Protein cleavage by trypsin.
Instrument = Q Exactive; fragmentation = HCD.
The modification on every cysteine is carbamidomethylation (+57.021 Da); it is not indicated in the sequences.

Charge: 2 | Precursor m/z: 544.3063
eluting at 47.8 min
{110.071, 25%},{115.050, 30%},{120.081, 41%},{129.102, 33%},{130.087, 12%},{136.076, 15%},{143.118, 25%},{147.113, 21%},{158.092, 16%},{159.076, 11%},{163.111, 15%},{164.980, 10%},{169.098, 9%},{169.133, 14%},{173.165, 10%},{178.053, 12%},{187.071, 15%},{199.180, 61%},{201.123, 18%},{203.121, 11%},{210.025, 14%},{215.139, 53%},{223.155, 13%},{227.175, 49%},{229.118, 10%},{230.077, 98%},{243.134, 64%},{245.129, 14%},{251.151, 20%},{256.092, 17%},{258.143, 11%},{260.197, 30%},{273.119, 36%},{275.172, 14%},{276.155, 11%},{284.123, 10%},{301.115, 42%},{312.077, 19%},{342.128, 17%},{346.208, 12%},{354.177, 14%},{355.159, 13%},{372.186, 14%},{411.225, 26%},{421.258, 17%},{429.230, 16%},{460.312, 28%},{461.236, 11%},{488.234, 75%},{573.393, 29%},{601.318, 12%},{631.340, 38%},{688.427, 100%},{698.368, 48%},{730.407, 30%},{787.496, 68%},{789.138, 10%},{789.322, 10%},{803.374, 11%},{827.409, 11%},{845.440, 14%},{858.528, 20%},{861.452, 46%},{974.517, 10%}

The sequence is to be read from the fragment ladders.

Precursor (2+) at m/z 544.3063: neutral mass 1086.598 Da.

The y-ion series, read from the C-terminus, with a start of 19.018 (water plus a proton):
y1 147.113: +128.095 = K
y2 260.197: +113.084 = L/I
y4 460.312: +200.115 = a gap consistent with L/I + S, or T + V
y5 573.393: +113.081 = L/I
y6 688.427: +115.034 = D
y7 787.496: +99.069 = V
y8 858.528: +71.032 = A
Step from the final y ion to the whole peptide (MH+): 229.08 = a gap consistent with D + N

b ions: N-terminus first, starting mass one proton (1.007):
b? 115.050: +114.043 = tentatively N, or G + G
b? 230.077: +115.027 = D
b? 301.115: +71.038 = A

These steps get as far as [114.043 Da]DAVDL[200.115 Da]LK, leaving the gaps open. Read L as L or I.

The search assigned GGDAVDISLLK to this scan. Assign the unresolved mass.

GG weighs 114.043, for the gap of 114.043.
SL weighs 200.116, for the gap of 200.115.
Total: 1086.592 Da calculated, 1086.598 Da from the precursor.

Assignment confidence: 90%
Ion assignments: b2 at 115.050, y1-H2O at 129.102, y1-NH3 at 130.087, y1 at 147.113, b3 at 230.077, y2 at 260.197, a4 at 273.119, b4 at 301.115, y8-NH3++ at 421.258, y4 at 460.312, y5 at 573.393, y6 at 688.427, y7 at 787.496, y8 at 858.528